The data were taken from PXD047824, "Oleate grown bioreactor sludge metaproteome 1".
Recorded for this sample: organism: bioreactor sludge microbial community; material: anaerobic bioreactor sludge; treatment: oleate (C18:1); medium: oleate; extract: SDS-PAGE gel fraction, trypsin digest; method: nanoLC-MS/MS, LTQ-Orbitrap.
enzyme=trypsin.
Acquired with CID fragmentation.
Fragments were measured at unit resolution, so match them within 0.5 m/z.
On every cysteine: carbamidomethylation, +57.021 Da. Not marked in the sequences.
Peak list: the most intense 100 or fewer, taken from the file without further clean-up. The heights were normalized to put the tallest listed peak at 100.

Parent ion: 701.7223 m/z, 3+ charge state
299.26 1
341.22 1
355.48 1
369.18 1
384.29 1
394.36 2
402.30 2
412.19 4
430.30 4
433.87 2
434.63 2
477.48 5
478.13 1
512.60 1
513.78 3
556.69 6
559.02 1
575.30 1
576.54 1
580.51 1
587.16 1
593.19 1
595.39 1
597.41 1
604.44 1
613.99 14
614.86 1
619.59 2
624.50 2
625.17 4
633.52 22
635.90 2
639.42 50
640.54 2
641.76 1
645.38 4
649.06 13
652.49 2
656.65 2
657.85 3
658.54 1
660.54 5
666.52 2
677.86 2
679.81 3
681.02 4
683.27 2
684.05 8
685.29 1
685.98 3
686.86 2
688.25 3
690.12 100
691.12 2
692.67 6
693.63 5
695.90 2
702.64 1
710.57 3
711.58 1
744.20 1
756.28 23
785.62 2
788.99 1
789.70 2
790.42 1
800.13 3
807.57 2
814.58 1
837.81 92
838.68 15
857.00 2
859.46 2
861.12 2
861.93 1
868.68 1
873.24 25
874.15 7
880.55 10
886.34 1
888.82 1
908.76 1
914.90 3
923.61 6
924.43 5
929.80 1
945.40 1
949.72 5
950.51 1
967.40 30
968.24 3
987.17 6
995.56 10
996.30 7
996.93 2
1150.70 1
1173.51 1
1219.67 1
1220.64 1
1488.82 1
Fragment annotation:
710.57  y6
433.87  y7++ +R
477.48  y8++ +S
556.69  y10++ +SA
649.06  y12++ +AN
756.28  y14++ +DV
837.81  y15++ +Y
873.24  y16++ +A
923.61  y17++ +T
967.40  y18++ +S
995.56  y19++ +G
430.30  b5
412.19  b5-H2O
695.90  prec-H2O+++
711.58  y6 isotope
ID: IGSTAYDVANSASRPVLILR 99%
PTMs: none
Precursor error: -1.6 ppm
Intensity explained: 37%
Bond coverage: 11 of 19
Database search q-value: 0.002
Residues whose order the peaks leave open: D7-V8, A9-N10, S11-A12, P15-R20